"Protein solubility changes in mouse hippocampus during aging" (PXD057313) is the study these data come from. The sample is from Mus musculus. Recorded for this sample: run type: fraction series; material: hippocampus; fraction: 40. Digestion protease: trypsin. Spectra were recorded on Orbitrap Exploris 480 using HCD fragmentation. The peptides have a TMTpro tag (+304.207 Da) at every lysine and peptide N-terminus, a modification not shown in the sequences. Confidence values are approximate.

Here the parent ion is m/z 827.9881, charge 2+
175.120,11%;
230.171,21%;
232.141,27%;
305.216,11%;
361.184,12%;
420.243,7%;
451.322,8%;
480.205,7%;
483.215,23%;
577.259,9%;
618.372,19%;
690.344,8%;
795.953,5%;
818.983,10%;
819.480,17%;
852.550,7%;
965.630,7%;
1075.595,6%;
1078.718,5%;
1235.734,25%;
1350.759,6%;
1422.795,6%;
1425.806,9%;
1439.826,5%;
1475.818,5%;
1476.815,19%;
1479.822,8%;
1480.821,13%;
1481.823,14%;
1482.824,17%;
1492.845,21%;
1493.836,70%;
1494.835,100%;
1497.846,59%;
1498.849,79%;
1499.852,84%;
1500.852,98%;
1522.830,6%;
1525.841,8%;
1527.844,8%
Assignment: DKILSEEGR
Confidence: very strong, 99%
Precursor mass error: +4.2 ppm | Intensity explained: 20% | Bond coverage: 7 of 8 | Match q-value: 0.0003 | Source protein: Voltage-gated potassium channel subunit beta-2 (Kcnab2, P62482) | Protein's organism: Mus musculus | Measured neutral mass: 1653.962 Da | Order not fixed by the main ion series: S5-E6
Ion assignments: 175.120 is y1+, 232.141 is y2+, 305.216 is tag ion, 361.184 is y3+, 420.243 is b1+, 577.259 is y5+, 618.372 is y8++, 690.344 is y6+, 818.983 is precursor-H2O++, 819.480 is precursor-NH3++, 852.550 is b2+, 965.630 is b3+, 1078.718 is b4+, 1235.734 is y8+